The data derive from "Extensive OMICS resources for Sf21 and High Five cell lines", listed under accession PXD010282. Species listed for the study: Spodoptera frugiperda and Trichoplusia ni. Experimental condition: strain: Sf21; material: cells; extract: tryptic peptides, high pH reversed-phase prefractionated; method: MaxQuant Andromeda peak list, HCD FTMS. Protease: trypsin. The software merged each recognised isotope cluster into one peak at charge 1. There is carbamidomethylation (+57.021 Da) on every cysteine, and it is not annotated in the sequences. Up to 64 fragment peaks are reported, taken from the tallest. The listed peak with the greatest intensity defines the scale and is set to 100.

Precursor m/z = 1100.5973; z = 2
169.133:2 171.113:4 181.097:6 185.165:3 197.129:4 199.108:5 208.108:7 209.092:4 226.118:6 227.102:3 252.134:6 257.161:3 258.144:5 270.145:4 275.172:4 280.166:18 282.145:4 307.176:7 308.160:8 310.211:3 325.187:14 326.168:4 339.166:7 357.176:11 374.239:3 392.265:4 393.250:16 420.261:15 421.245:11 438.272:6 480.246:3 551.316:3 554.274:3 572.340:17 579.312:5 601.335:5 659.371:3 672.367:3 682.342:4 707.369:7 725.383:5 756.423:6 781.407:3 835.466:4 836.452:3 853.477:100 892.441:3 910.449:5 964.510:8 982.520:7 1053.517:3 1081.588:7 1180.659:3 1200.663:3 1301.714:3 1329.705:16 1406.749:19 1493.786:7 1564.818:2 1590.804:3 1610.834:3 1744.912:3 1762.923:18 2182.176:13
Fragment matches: 275.172 -> y2 +QK, 374.239 -> y3 +V, 572.340 -> y5 +PT, 659.371 -> y6 +S, 756.423 -> y7 +P, 853.477 -> y8 +P, 982.520 -> y9 +E, 1081.588 -> y10 +V, 1180.659 -> y11 +V, 1406.749 -> y13 +PE, 1493.786 -> y14 +S, 1564.818 -> y15 +A, 1762.923 -> y17 +PT, 226.118 -> b2 +QP, 325.187 -> b3 +V, 438.272 -> b4 +L, 257.161 -> y2-H2O, 258.144 -> y2-NH3, 835.466 -> y8-H2O, 836.452 -> y8-NH3, 964.510 -> y9-H2O, 1744.912 -> y17-H2O, 208.108 -> b2-H2O, 209.092 -> b2-NH3, 307.176 -> b3-H2O, 308.160 -> b3-NH3, 420.261 -> b4-H2O, 421.245 -> b4-NH3, 1200.663 -> b12-H2O, 1329.705 -> b13-H2O, 1610.834 -> b16-H2O, 169.133 -> internal-PV-CO, 171.113 -> internal-PT-CO, 181.097 -> internal-PT-H2O, 197.129 -> internal-PV, 199.108 -> internal-PT, 227.102 -> internal-PE, 252.134 -> internal-PTA-H2O, 270.145 -> internal-PTA, 282.145 -> internal-PPS, 310.211 -> internal-PVL, 357.176 -> internal-PTAS, 480.246 -> internal-PPSPT, 579.312 -> internal-PPSPTV
Proposed peptide: QPVLPTASPEVVEPPSPTVQK - near certain, 99%
Molecular formula: C99H162N24O32
Precursor error: +0.6 ppm
Matched intensity: 77%
Cleavages seen: 15 of 20
Taxon: Spodoptera frugiperda